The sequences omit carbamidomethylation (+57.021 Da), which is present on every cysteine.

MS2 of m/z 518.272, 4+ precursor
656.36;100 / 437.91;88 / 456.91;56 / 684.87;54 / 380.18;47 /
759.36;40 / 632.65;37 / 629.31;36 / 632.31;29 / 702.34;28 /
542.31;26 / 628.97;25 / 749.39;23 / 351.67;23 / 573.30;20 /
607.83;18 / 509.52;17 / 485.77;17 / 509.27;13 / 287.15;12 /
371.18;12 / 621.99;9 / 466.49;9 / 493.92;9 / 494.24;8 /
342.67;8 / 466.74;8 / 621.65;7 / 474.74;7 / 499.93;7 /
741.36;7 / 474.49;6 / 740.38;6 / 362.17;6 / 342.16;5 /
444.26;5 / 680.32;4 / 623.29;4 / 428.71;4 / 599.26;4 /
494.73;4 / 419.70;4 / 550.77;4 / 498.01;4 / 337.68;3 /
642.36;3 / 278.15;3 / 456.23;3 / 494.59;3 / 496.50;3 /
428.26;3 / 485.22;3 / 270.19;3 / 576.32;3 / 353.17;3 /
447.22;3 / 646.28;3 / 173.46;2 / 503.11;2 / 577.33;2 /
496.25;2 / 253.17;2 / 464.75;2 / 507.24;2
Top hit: LRSSEEGPMLDQVPQQKK
Probability: 0.99
Other possibilities: none
Matched intensity: 67%
Bond coverage: 9 of 17
Measured neutral mass: 2069.059 Da
Residues whose order the peaks leave open: L1-R2, Q12-K18
Interpreted peaks:
mz,ion
656.36,y11²⁺
437.91,y11³⁺
456.91,y12³⁺
684.87,y12²⁺
380.18,b7²⁺
759.36,b7
702.34,b6
542.31,y9²⁺
749.39,y13²⁺
351.67,b6²⁺
573.30,b5
607.83,y10²⁺
485.77,y8²⁺
287.15,b5²⁺
371.18,b7-H2O²⁺
342.67,b6-H2O²⁺
499.93,y13³⁺
740.38,y13-H2O²⁺
444.26,b4
428.71,b8²⁺
419.70,b8-H2O²⁺
550.77,b10²⁺
278.15,b5-H2O²⁺
428.26,y7²⁺
485.22,b9-H2O²⁺
270.19,b2
253.17,b2-NH3

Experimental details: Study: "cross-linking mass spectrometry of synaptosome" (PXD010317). Species sampled: Mus musculus. Sample conditions: run type: fraction series; strain: C57BL/6; material: hippocampus; extract: synaptosome fraction; treatment: DSSO cross-linking; fraction: SCX fraction 18. The sample was digested using trypsin. Acquired on LTQ Orbitrap Elite with CID.